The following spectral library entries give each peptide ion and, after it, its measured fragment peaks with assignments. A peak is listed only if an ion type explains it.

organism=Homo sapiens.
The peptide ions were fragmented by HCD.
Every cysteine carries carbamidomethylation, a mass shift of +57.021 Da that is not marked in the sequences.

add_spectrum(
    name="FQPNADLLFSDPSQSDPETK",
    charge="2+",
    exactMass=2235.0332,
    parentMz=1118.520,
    peakList=[
    (120.080, 3, "imm F"),
    (147.111, 1, "y1"),
    (248.161, 4, "y2"),
    (276.134, 10, "b2"),
    (283.138, 3, "internal PNA"),
    (398.167, 10, "internal PNAD"),
    (474.253, 24, "y4"),
    (511.250, 3, "internal PNADL"),
    (558.266, 3, "b5"),
    (624.337, 6, "internal PNADLL"),
    (676.309, 4, "y6"),
    (786.373, 9, "b7"),
    (899.457, 14, "b8"),
    (980.957, 100, "y18 2+"),
    (988.459, 34, "y9"),
    (1046.524, 8, "b9"),
    (1103.483, 12, "y10"),
    (1133.570, 3, "b10"),
    (1190.525, 17, "y11"),
    (1337.587, 25, "y12"),
    (1450.672, 12, "y13"),
    (1563.734, 3, "y14"),
    (1762.786, 3, "b16"),
    (1960.925, 4, "y18")
]
)
Confidence: 99%

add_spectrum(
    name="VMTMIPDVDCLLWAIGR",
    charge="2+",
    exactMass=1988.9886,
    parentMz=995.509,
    peakList=[
    (175.119, 7, "y1"),
    (203.121, 5, "a2"),
    (231.116, 15, "b2"),
    (232.140, 9, "y2"),
    (314.152, 46, "b3-H2O"),
    (332.163, 56, "b3"),
    (346.124, 9, "internal MTM-H2O"),
    (346.177, 17, "internal TMI"),
    (364.135, 12, "internal MTM"),
    (387.204, 9, "internal CLL"),
    (416.261, 9, "y4"),
    (427.181, 6, "internal PDVD"),
    (435.207, 4, "a4"),
    (445.192, 19, "b4-H2O"),
    (463.202, 10, "b4"),
    (477.219, 4, "internal MTMI"),
    (602.338, 10, "y5"),
    (715.426, 4, "y6"),
    (988.543, 22, "y8"),
    (1103.571, 9, "y9"),
    (1202.634, 14, "y10"),
    (1414.714, 100, "y12")
]
)
Confidence: 90%

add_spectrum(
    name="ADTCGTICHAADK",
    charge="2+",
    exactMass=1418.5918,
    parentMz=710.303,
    peakList=[
    (110.071, 15, "imm H"),
    (129.102, 43, "y1-H2O"),
    (130.086, 31, "y1-NH3"),
    (133.043, 46, "imm C(cam)"),
    (147.112, 60, "y1"),
    (159.076, 25, "a2"),
    (187.071, 57, "b2"),
    (217.081, 7, "internal DT"),
    (218.059, 7, "internal CG"),
    (234.090, 15, "internal TC-CO"),
    (262.085, 29, "internal TC"),
    (262.139, 31, "y2"),
    (270.107, 18, "b3-H2O"),
    (288.117, 21, "b3"),
    (298.096, 11, "internal CH"),
    (301.094, 13, "internal TCG-H2O"),
    (319.107, 18, "internal TCG"),
    (333.176, 26, "y3"),
    (395.165, 13, "internal HAAD"),
    (404.214, 46, "y4"),
    (440.169, 13, "internal CHAA"),
    (541.272, 42, "y5"),
    (557.739, 7, "y10-H2O 2+"),
    (558.237, 16, "y10-NH3 2+"),
    (566.745, 33, "y10 2+"),
    (588.211, 6, "b6-H2O"),
    (617.269, 34, "y11 2+"),
    (674.779, 6, "y12 2+"),
    (684.280, 6, "y6-NH3"),
    (701.301, 82, "y6"),
    (814.384, 39, "y7"),
    (954.445, 13, "y9-H2O"),
    (972.455, 100, "y9"),
    (1132.482, 26, "y10"),
    (1233.525, 6, "y11")
]
)
Confidence: 99%

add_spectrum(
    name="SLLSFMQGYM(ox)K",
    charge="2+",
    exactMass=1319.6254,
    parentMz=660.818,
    peakList=[
    (101.072, 1, "imm Q"),
    (104.053, 1, "imm M"),
    (120.081, 12, "imm F"),
    (129.102, 5, "y1-H2O"),
    (130.086, 5, "y1-NH3"),
    (136.075, 1, "imm Y"),
    (147.113, 5, "y1"),
    (173.128, 100, "a2"),
    (201.123, 76, "b2"),
    (207.113, 4, "internal SF-CO"),
    (235.108, 4, "internal SF"),
    (260.107, 1, "internal MQ"),
    (276.137, 2, "y2-H2O"),
    (294.148, 12, "y2"),
    (296.197, 2, "b3-H2O"),
    (314.207, 8, "b3"),
    (330.181, 4, "internal LSF-H2O"),
    (348.191, 2, "internal LSF"),
    (368.127, 1, "internal GYM(ox)"),
    (383.229, 4, "b4-H2O"),
    (393.214, 2, "y3-CH4SO"),
    (401.239, 4, "b4"),
    (450.235, 6, "y4-CH4SO"),
    (457.210, 4, "y3"),
    (514.232, 19, "y4"),
    (530.296, 1, "b5-H2O"),
    (578.293, 5, "y5-CH4SO"),
    (625.266, 8, "y5-NH3"),
    (642.292, 10, "y5"),
    (709.334, 9, "y6-CH4SO"),
    (773.331, 21, "y6"),
    (856.401, 10, "y7-CH4SO"),
    (920.398, 19, "y7"),
    (943.433, 29, "y8-CH4SO"),
    (1007.431, 40, "y8"),
    (1056.518, 13, "y9-CH4SO"),
    (1120.515, 17, "y9")
]
)
Confidence: 99%